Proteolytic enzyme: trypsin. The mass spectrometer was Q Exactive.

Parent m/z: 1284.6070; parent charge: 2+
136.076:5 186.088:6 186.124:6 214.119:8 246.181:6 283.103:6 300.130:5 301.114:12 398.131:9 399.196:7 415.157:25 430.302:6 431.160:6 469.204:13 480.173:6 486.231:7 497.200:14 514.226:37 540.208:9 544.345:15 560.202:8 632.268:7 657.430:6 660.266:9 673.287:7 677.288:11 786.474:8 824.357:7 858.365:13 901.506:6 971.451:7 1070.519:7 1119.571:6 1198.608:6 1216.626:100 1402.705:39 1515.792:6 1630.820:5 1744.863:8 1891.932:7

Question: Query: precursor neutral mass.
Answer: From (m/z − 1.00728) × 2 we get 2567.199 Da.

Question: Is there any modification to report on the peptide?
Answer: None to report.

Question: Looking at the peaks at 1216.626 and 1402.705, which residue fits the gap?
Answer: A gap of 186.079 fits tryptophan (W), residue mass 186.079.

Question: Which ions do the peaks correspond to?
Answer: 136.076 imm Y, 186.088 int. GQ, 186.124 int. NV-28, 214.119 int. NV, 246.181 y2, 283.103 b3-18, 300.130 int. GQN, 301.114 b3, 398.131 b4-17, 399.196 int. GQNV, 415.157 b4, 430.302 y4, 431.160 int. PSMD, 486.231 a5, 497.200 b5-17, 514.226 b5, 540.208 int. YFND, 544.345 y5, 560.202 int. PSMDE, 657.430 y6, 660.266 b6-17, 673.287 int. PSMDEI, 677.288 b6, 786.474 y7, 824.357 b7, 901.506 y8, 1119.571 y10, 1198.608 y11-18, 1216.626 y11, 1402.705 y12, 1515.792 y13, 1630.820 y14, 1744.863 y15, 1891.932 y16

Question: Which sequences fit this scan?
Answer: {"DGQNVYFNDIWPSMDEINALVK": "secure"}

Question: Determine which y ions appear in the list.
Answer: y2, y4, y5, y6, y7, y8, y10, y11, y12, y13, y14, y15 and y16.

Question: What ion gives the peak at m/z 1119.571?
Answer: m/z 1119.571 is identified as y10, representing the last 10 residues (SMDEINALVK), charge 1+.

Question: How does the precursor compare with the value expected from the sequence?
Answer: Against the calculated m/z of 1284.6074, the error is -0.3 ppm.